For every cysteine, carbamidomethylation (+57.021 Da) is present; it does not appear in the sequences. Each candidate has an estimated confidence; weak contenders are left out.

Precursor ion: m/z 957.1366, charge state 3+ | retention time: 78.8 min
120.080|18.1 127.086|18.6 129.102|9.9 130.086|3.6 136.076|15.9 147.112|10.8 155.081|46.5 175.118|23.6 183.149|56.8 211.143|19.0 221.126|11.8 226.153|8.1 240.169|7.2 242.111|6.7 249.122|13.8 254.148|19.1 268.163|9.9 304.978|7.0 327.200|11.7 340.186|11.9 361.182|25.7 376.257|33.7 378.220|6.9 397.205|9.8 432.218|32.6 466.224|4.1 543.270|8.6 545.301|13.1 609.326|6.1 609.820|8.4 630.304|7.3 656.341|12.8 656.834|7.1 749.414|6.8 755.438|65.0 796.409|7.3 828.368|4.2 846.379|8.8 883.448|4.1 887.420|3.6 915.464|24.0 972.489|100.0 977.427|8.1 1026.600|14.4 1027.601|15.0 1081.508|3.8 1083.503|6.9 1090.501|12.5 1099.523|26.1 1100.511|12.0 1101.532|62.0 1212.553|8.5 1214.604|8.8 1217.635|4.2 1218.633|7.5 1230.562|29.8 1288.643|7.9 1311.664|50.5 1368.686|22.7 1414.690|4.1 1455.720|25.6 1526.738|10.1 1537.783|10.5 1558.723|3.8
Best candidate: GPVPSTSGLSSEMLASGPIEGCPLLAGER
Estimated confidence: 99%
Modified residues: only the fixed ones | Precursor error: -4.1 ppm | Backbone bonds with an ion: 18 of 28 | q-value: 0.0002 | Protein match: Ubiquitin carboxyl-terminal hydrolase 19 (Usp19, Q3UJD6) | Protein positions: 978-1006 | Taxon: Mus musculus | Neutral mass: 2868.388 Da | Residues whose order the peaks leave open: G1-P2, P4-L9, S11-E12, L14-A15, P23-L24, G27-E28
Matched peaks:
m/z 127.086: a2+
m/z 155.081: b2+
m/z 175.118: y1+
m/z 183.149: int. PI-CO
m/z 211.143: int. PI
m/z 226.153: a3+
m/z 242.111: int. SGP
m/z 254.148: b3+
m/z 268.163: int. GPI
m/z 340.186: int. PIE
m/z 361.182: y3+
m/z 378.220: y7++
m/z 397.205: int. GPIE
m/z 432.218: y4+
m/z 545.301: y5+
m/z 656.341: y12++
m/z 755.438: y7+
m/z 796.409: b9+
m/z 883.448: b10+
m/z 915.464: y8+
m/z 972.489: y9+
m/z 1081.508: b12-H2O+
m/z 1099.523: b12+
m/z 1101.532: y10+
m/z 1212.553: b13-H2O+
m/z 1214.604: y11+
m/z 1230.562: b13+
m/z 1311.664: y12+
m/z 1368.686: y13+
m/z 1414.690: b15+
m/z 1455.720: y14+
m/z 1558.723: b17+

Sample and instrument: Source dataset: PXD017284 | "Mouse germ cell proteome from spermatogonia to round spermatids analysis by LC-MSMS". Material from Mus musculus was analysed. The digestion used trypsin. Which instrument and fragmentation? Q Exactive HF and HCD.